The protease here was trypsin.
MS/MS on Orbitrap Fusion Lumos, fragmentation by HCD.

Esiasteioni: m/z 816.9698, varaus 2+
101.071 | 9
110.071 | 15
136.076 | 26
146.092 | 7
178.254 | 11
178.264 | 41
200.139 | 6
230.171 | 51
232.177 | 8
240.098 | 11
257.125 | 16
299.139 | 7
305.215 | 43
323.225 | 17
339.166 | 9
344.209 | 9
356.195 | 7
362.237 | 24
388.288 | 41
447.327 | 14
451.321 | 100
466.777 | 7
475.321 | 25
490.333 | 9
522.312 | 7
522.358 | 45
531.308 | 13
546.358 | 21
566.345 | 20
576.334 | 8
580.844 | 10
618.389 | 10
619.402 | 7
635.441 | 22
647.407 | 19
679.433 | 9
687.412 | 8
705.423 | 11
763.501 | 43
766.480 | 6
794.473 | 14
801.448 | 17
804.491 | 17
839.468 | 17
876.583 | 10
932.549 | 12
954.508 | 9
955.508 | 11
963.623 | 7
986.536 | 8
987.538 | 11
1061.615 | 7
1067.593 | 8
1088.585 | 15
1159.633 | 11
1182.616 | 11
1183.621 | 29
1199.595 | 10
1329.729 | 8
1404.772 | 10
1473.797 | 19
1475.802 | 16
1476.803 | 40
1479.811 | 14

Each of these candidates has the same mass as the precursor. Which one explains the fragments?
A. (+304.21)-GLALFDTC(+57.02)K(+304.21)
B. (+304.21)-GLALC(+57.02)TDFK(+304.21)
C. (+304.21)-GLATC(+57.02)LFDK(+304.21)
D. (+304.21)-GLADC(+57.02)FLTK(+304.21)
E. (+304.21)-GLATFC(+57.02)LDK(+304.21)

E
b and y ions that find a matching peak: 5 for A, 5 for B, 9 for C, 5 for D and 13 for E.

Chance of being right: 99%
Identified fragments: {"305.215": "intact tag", "362.237": "b1", "447.327": "a2", "451.321": "y1", "475.321": "b2", "546.358": "b3", "566.345": "y2", "647.407": "b4", "679.433": "y3", "766.480": "a5", "794.473": "b5", "839.468": "y4", "954.508": "b6", "986.536": "y5", "1067.593": "b7", "1182.616": "b8"}